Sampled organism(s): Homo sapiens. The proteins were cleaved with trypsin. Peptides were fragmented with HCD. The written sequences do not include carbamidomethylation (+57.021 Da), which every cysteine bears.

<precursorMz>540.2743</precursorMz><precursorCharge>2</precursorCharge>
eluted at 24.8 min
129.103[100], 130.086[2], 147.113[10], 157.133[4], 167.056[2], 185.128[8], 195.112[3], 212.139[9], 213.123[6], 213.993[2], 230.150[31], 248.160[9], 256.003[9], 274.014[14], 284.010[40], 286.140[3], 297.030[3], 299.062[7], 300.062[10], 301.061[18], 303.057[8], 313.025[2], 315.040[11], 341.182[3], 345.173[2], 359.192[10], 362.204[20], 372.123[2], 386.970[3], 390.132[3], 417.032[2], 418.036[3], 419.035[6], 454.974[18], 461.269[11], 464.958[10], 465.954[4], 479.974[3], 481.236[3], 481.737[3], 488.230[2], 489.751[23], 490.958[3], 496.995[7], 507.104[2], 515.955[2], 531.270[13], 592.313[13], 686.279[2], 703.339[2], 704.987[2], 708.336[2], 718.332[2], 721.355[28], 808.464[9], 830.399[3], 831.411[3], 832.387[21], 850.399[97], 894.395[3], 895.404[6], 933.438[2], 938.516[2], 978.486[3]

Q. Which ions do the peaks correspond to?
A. 147.113 y1 +K, 248.160 y2 +T, 362.204 y3 +N, 461.269 y4 +V, 592.313 y5 +M, 721.355 y6 +E, 850.399 y7 +E, 978.486 y8 +K, 489.751 y8++, 230.150 b2 +TK, 359.192 b3 +E, 488.230 b4 +E, 832.387 b7 +MVN, 933.438 b8 +T, 129.103 y1-H2O, 130.086 y1-NH3, 345.173 y3-NH3, 703.339 y6-H2O, 481.236 y8-NH3++, 212.139 b2-H2O, 213.123 b2-NH3, 341.182 b3-H2O, 531.270 prec-H2O++, 372.123 internal EEM-H2O, 390.132 internal EEM, 481.737 y8-NH3++ iso1

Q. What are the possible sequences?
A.
1. TKEEMVNTK (confidence 0.99)